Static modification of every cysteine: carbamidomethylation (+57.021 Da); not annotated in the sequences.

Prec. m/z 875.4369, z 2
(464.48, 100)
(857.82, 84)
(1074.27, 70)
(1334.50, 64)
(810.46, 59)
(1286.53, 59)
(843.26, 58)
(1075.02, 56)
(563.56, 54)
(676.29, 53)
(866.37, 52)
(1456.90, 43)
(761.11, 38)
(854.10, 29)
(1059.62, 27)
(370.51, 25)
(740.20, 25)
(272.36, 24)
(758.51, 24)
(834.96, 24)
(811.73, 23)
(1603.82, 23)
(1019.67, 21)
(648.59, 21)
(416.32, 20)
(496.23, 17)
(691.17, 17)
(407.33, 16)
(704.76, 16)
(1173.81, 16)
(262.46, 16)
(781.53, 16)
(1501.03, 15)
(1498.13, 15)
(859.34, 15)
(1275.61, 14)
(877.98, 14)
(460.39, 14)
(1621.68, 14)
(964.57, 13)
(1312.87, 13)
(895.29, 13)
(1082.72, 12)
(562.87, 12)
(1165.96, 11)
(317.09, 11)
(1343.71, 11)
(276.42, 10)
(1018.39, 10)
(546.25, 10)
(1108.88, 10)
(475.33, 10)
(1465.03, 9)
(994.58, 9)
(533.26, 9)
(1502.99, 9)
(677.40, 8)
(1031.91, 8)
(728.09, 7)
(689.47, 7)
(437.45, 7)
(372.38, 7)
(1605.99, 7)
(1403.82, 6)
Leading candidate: (+26.02)-FGNAM(+15.99)LYGYQVGLFK
Conf.: 90%
Modifications: an acetaldehyde adduct on the N-terminus and oxidation on M5 | Monoisotopic mass: 1748.8596 Da | Precursor error: -0.2 ppm | Share of listed intensity explained: 37% | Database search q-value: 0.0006 | Organism: Homo sapiens | Measured neutral mass: 1748.859 Da | Residues the ladder does not order: F1-A4, M5-L6, Y7-Y9
Identified fragments:
y2-18 276.42
a3 317.09
y3 407.33
b4 416.32
y4 464.48
b5-17 546.25
y5 563.56
b6 676.29
b6 M+1 677.40
precursor-18^2+ 866.37
b9 1059.62
b11 1286.53
y11 1334.50
b12 1343.71
b13 1456.90
b14 1603.82

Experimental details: The sample under study is from Homo sapiens. Recorded for this sample: strain: MCF-7; material: cells; extract: immunoprecipitate, in-gel trypsin digest. The enzyme used for digestion was trypsin. MS2 resolution: low (0.5 m/z tolerance).